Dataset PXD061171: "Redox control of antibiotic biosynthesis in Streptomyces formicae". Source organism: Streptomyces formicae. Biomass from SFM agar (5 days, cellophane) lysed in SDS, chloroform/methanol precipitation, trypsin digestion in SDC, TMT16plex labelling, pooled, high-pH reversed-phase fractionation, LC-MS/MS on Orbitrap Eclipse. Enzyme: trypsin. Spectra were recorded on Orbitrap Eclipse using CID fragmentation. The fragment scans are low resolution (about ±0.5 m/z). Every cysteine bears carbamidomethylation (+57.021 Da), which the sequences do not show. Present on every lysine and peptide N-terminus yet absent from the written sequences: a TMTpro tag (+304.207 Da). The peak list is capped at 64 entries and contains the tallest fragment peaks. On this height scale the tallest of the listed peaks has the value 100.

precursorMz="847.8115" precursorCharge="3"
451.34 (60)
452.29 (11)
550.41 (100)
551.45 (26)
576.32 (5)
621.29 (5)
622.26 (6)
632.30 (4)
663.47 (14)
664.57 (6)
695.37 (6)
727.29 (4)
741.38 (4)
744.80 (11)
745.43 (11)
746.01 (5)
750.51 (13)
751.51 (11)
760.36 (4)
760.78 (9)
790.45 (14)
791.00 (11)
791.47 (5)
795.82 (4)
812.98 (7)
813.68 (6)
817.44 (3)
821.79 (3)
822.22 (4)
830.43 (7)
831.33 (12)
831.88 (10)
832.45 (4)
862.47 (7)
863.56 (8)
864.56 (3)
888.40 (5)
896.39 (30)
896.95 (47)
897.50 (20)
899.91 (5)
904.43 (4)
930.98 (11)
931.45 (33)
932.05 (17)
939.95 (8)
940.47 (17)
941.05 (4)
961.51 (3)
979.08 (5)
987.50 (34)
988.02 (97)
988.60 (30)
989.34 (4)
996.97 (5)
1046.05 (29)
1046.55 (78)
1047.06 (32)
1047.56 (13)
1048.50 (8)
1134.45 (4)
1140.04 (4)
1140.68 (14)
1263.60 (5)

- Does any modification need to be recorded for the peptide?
  No modifications to list.

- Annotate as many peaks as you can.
  451.34 -> y1, 550.41 -> y2, 663.47 -> y3, 750.51 -> y4, 863.56 -> y5, 576.32 -> b3, 862.47 -> b7, 1263.60 -> b11, 632.30 -> b11++, 790.45 -> b14++, 896.95 -> b16++, 1046.55 -> b19++, 987.50 -> b18-H2O++, 930.98 -> b17-H2O++ or y16-H2O++, 939.95 -> b17++ or y16++, 452.29 -> y1 M+1, 551.45 -> y2 M+1, 664.57 -> y3 M+1, 864.56 -> y5 M+1

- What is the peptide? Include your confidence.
  TGLSGAANASEGCVVLSLVK (confidence 0.99)